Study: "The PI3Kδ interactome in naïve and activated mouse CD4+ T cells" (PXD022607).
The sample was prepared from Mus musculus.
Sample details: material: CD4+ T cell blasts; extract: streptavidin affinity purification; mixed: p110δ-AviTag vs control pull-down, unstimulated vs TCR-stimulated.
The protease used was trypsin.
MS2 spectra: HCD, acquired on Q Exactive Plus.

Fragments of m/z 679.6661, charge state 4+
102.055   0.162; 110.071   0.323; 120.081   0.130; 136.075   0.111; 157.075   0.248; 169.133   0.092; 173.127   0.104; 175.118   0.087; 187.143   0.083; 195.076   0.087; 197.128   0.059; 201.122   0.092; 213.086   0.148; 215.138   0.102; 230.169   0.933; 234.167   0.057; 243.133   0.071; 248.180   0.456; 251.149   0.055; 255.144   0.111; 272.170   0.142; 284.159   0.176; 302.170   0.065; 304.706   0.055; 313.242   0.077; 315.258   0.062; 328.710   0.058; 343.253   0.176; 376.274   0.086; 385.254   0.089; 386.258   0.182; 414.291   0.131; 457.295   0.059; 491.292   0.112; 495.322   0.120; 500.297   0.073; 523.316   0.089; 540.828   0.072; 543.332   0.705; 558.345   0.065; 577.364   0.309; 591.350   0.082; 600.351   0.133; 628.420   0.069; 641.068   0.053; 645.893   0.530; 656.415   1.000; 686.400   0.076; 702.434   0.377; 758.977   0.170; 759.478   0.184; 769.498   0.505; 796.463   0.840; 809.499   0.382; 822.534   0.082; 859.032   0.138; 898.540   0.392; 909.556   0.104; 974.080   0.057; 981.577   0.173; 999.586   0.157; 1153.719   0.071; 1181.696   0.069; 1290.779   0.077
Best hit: (+229.16)-IAELLETVTLIHK(+229.16)PVSLQPR (near certain)
Modified residues: a TMT 6/10/11-plex tag on the N-terminus and a TMT 6/10/11-plex tag on K13
Calculated mass: 2714.6464 Da
Mass error: -4.1 ppm
Explained intensity: 78%
Backbone bonds with an ion: 15 of 19
From protein: Ubiquitin carboxyl-terminal hydrolase 10 (Usp10, P52479)
Residues: 390-409
Neutral mass: 2714.635 Da
Order taken from the database: P14-Q18
Labelled peaks:
175.118  y1
272.170  y2
796.463  y7
1153.719  y8
577.364  y8++
1290.779  y9
645.893  y9++
702.434  y10++
758.977  y11++
809.499  y12++
859.032  y13++
909.556  y14++
974.080  y15++
343.253  b1
414.291  b2
543.332  b3
656.415  b4
769.498  b5
898.540  b6
999.586  b7
255.144  y2-NH3
981.577  b7-H2O
1181.696  b9-H2O
315.258  a1
628.420  a4
169.133  PV-CO internal
173.127  TV-CO internal
187.143  TL-CO internal
197.128  PV internal
201.122  TV internal
215.138  TL internal
243.133  EL internal
251.149  IH internal
284.159  PVS internal
302.170  TVT internal
495.322  HK(+229.16) internal
102.055  immonium E
110.071  immonium H
230.169  intact tag
759.478  y11++ M+1